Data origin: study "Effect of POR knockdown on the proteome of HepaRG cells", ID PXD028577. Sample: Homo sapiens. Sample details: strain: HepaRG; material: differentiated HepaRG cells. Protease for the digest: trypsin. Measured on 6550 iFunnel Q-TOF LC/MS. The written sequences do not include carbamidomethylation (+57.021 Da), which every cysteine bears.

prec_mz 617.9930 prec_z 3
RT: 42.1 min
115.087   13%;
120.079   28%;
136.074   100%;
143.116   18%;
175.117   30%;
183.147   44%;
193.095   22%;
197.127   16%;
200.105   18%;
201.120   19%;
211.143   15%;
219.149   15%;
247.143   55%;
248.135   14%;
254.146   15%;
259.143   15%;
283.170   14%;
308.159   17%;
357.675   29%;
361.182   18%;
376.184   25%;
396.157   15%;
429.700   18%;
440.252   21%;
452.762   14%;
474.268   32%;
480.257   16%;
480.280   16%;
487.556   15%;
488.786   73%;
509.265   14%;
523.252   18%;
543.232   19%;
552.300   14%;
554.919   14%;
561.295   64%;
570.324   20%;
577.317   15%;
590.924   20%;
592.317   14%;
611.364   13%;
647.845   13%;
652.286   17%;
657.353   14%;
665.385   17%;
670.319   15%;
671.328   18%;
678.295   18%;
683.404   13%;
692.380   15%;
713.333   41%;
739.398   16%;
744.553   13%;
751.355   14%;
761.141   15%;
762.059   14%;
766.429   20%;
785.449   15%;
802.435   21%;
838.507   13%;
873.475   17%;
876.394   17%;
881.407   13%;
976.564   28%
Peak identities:
  120.079 Imm-F
  136.074 Imm-Y
  396.157 b3
  429.700 b7-H2O++
  488.786 y8++
  543.232 b4
  552.300 y4
  665.385 y5
  713.333 b6
  766.429 y6
  876.394 b7
  976.564 y8
Candidate: [Carbamyl]-HSQFIGYPITLYLEK
Probability correct: 0.80
Not ruled out: something else (prob. 0.20)
Observed mass: 1850.957 Da